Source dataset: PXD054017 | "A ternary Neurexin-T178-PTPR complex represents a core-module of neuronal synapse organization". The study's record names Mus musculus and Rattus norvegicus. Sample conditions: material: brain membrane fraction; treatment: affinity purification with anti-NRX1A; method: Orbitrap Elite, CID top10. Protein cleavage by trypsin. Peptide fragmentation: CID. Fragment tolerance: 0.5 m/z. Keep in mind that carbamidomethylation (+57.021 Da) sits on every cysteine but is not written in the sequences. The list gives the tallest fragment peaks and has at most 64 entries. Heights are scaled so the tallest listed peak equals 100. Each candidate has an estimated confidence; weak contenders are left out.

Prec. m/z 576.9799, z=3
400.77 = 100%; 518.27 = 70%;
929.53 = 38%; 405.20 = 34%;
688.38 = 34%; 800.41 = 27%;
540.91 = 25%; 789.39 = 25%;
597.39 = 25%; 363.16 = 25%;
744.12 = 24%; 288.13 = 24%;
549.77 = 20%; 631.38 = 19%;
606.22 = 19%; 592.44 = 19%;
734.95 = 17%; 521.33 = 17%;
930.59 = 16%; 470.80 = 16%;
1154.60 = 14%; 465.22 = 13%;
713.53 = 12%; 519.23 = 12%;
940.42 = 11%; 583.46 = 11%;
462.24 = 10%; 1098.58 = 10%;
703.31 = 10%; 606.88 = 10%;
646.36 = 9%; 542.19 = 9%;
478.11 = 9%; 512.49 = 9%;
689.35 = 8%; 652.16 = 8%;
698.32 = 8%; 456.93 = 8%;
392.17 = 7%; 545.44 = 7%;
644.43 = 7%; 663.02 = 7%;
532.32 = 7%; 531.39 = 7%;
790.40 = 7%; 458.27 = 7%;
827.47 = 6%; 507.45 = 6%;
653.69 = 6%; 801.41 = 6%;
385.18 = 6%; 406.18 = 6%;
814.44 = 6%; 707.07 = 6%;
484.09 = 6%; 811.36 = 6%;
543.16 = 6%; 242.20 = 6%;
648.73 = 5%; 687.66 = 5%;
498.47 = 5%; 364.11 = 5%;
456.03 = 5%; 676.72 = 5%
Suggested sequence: LKVGFVGLDPGAPDSTR
Estimated probability: 0.99
Mods: none; Molecular formula: C77H125N21O24; Mass error: -1.6 ppm; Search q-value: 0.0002
What each peak is:
400.77 = 100% "y8(2+)"; 518.27 = 70% "none";
929.53 = 38% "b9"; 405.20 = 34% "none";
688.38 = 34% "none"; 800.41 = 27% "y8";
540.91 = 25% "none"; 789.39 = 25% "none";
597.39 = 25% "none"; 363.16 = 25% "y3";
744.12 = 24% "none"; 288.13 = 24% "y5(2+)";
549.77 = 20% "none"; 631.38 = 19% "none";
606.22 = 19% "none"; 592.44 = 19% "none";
734.95 = 17% "none"; 521.33 = 17% "none";
930.59 = 16% "b9 13C"; 470.80 = 16% "none";
1154.60 = 14% "b12"; 465.22 = 13% "b9(2+)";
713.53 = 12% "none"; 519.23 = 12% "none";
940.42 = 11% "none"; 583.46 = 11% "none";
462.24 = 10% "none"; 1098.58 = 10% "none";
703.31 = 10% "y7"; 606.88 = 10% "none";
646.36 = 9% "y6"; 542.19 = 9% "b11(2+)";
478.11 = 9% "y4"; 512.49 = 9% "none";
689.35 = 8% "none"; 652.16 = 8% "none";
698.32 = 8% "none"; 456.93 = 8% "none";
392.17 = 7% "none"; 545.44 = 7% "b5";
644.43 = 7% "b6"; 663.02 = 7% "none";
532.32 = 7% "none"; 531.39 = 7% "none";
790.40 = 7% "none"; 458.27 = 7% "y9(2+)";
827.47 = 6% "none"; 507.45 = 6% "none";
653.69 = 6% "none"; 801.41 = 6% "y8 13C";
385.18 = 6% "none"; 406.18 = 6% "none";
814.44 = 6% "b8"; 707.07 = 6% "none";
484.09 = 6% "none"; 811.36 = 6% "none";
543.16 = 6% "none"; 242.20 = 6% "b2";
648.73 = 5% "none"; 687.66 = 5% "none";
498.47 = 5% "none"; 364.11 = 5% "y3 13C";
456.03 = 5% "none"; 676.72 = 5% "none"